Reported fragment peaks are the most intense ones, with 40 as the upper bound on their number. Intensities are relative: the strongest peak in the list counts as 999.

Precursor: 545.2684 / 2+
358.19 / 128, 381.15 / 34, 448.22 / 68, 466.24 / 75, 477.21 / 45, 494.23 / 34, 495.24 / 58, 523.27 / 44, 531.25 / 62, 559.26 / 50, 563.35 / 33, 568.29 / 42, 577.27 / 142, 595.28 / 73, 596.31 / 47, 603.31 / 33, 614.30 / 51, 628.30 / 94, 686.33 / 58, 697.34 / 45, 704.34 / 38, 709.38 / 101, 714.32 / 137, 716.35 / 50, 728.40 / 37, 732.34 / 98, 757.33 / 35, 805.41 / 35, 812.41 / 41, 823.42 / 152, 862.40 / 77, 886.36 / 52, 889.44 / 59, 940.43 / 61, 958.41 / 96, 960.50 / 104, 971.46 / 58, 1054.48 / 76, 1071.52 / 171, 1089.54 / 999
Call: EHNLTHPEL [high]
Modifications: none | Elemental formula: C47H72N14O16 | Monoisotopic mass: 1088.5251 Da | Share of listed intensity explained: 39% | Backbone bonds with an ion: 7 of 8 | Observed mass: 1088.522 Da
Fragment assignments: {"y3 +PEL": 358.19, "y4 +H": 495.24, "y5 +T": 596.31, "y6 +L": 709.38, "y7 +N": 823.42, "y8 +H": 960.50, "b3 +EHN": 381.15, "b4 +L": 494.23, "b5 +T": 595.28, "b6 +H": 732.34, "b8 +PE": 958.41, "y7-H2O": 805.41, "b4-NH3": 477.21, "b5-H2O": 577.27, "b6-H2O": 714.32, "b8-H2O": 940.43, "a4": 466.24, "a6": 704.34}

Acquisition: organism=Homo sapiens. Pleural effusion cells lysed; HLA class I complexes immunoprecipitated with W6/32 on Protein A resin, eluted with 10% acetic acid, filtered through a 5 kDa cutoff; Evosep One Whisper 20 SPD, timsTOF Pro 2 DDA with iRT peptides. Sample details: material: pleural effusion cells; clinical group: epithelioid malignant pleural mesothelioma; extract: HLA class I peptides (W6/32 immunoprecipitation). The spectra come from peptides that were not subjected to protease digestion. What were the spectra measured on? Bruker Daltonics timsTOF series.